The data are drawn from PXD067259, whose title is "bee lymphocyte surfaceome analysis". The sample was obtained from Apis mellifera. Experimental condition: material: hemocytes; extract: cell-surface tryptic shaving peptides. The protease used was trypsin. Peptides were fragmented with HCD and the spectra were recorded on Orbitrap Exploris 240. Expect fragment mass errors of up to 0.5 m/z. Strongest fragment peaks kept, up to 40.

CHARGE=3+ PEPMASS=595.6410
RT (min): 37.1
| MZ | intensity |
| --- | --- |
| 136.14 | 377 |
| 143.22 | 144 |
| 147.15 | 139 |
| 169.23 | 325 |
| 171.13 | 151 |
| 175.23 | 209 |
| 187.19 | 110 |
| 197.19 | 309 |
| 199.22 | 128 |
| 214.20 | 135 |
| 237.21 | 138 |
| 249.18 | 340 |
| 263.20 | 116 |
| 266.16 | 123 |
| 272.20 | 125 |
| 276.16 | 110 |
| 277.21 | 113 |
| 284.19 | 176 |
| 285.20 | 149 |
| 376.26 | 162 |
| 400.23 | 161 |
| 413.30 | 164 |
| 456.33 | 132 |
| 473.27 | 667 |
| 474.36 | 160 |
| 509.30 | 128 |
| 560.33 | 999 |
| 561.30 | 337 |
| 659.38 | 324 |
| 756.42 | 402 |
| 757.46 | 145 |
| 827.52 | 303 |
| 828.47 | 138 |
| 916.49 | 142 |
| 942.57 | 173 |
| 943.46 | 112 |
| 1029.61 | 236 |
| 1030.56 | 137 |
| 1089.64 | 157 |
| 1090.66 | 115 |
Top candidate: LGIFQHFDAPVSPSNR (0.99)
Modifications: none
Monoisotopic mass: 1783.9006 Da
Precursor error: +0.3 ppm
Cleavages seen: 11 of 15
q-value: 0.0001
From protein: Presequence protease, mitochondrial (413657, A0A7M7H675)
Matched peaks:
a2: 143.22
b2: 171.13
y1: 175.23
y4 2+: 237.21
b3-H2O: 266.16
y2-NH3: 272.20
b3: 284.19
y3: 376.26
b4-H2O: 413.30
y4-NH3: 456.33
y4: 473.27
y4 13C: 474.36
y5: 560.33
y5 13C: 561.30
y6: 659.38
y7: 756.42
y7 13C: 757.46
y8: 827.52
y8 13C: 828.47
y9: 942.57
y9 13C: 943.46
b9: 1029.61
b9 13C: 1030.56
y10: 1089.64
y10 13C: 1090.66